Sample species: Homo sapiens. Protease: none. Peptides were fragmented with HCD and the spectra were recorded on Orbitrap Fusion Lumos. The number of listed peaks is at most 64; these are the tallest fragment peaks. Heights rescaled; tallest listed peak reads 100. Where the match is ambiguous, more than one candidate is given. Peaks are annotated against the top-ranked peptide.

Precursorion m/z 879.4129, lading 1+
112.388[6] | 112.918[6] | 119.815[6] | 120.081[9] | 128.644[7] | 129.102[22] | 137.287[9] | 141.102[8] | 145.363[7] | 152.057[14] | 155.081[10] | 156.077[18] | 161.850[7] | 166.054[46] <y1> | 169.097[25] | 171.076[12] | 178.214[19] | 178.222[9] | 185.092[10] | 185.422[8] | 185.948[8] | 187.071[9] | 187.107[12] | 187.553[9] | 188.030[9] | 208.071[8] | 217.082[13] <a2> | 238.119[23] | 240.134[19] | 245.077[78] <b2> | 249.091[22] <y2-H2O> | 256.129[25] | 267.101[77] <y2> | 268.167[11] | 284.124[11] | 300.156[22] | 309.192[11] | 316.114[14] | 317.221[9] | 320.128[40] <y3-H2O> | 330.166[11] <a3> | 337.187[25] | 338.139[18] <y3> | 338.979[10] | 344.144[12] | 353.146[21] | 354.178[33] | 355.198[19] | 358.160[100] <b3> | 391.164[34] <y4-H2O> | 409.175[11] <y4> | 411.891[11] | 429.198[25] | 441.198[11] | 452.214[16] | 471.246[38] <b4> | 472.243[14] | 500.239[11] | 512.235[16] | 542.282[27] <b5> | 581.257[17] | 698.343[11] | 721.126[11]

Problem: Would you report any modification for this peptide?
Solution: Modified: yes (oxidation on M8).

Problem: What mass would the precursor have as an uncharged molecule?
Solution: Applying (m/z − 1.00728) × 1 yields 878.406 Da.

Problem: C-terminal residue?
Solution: M (methionine).

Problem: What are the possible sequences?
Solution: DEILAATM(+15.99) (prob. 99%)

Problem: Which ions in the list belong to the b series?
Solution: b2, b3, b4 and b5.

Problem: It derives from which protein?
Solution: RING-type E3 ubiquitin-protein ligase PPIL2 (PPIL2, Q13356), residues 218 to 225.

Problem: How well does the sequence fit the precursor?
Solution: Error in ppm: +0.1 (calculated m/z 879.4128).

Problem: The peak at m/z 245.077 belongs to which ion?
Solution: The m/z 245.077 peak is b2, meaning the first 2 residues (DE), charge 1+.